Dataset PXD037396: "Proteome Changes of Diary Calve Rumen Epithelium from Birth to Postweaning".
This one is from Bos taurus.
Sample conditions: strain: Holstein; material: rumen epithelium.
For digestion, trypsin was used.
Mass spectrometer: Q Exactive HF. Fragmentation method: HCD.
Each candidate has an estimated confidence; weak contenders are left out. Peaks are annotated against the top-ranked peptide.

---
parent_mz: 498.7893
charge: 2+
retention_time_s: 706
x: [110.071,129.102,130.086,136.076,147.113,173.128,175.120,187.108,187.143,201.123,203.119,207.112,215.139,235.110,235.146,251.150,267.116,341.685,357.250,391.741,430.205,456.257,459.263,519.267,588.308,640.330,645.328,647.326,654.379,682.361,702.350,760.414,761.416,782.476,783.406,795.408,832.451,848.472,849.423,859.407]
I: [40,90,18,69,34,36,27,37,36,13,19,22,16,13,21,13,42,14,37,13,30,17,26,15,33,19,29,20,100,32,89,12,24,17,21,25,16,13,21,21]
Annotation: 129.10 = y1-H2O, 130.09 = y1-NH3, 147.11 = y1, 187.11 = a2, 357.25 = y3, 391.74 = y7^2, 640.33 = b6, 654.38 = y6, 782.48 = y7, 832.45 = b8-H2O
Leading candidate: DVKPAEPLK 99%
Chemical formula: C45H77N11O14 | Calculated monoisotopic mass: 995.5651 Da | Precursor error: -1.1 ppm | Share of listed intensity explained: 32% | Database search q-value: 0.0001 | Order taken from the database: D1-V2, P4-E6, P7-L8